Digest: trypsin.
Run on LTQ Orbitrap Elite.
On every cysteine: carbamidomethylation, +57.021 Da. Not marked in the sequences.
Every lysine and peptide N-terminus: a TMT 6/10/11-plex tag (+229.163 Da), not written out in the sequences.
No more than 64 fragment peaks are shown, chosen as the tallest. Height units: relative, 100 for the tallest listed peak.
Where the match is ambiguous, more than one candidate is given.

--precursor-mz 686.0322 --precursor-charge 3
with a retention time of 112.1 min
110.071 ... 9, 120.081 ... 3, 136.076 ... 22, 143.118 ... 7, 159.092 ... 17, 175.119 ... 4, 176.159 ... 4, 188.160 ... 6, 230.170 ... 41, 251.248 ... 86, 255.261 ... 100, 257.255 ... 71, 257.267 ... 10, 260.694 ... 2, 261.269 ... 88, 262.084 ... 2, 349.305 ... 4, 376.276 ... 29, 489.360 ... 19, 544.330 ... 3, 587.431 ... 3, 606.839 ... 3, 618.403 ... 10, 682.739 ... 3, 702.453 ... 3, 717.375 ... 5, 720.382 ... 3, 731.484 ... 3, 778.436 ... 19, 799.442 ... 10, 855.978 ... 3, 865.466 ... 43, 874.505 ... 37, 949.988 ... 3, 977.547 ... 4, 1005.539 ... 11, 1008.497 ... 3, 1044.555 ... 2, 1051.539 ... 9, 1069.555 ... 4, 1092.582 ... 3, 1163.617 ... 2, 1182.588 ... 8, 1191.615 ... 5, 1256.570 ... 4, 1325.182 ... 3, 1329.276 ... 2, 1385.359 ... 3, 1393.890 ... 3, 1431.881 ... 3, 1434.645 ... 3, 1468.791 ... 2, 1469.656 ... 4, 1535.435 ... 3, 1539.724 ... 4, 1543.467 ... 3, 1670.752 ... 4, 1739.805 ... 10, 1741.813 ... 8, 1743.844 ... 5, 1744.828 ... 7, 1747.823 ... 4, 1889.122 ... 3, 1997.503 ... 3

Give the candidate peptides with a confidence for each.
KDGDMWSCEIK - almost certain

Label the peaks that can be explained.
y5+ 865.466; tag ion 230.170; b4+ 874.505; y1+ 376.276; y2+ 489.360; y4+ 778.436; imm W 159.092; b5+ 1005.539; y3+ 618.403; y6+ 1051.539; y7+ 1182.588; b6+ 1191.615; a5+ 977.547; y10+ 1469.656; b1+ 587.431; a3+ 731.484; b2+ 702.453

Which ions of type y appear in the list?
y1, y2, y3, y4, y5, y6, y7 and y10.

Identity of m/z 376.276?
The signal at m/z 376.276 corresponds to y1+, namely the last residue (K), charge 1+.

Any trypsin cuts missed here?
1: after K1.

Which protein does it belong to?
Uncharacterized protein (MGAL_10B077548, A0A8B6G9E9), residues 46 to 56.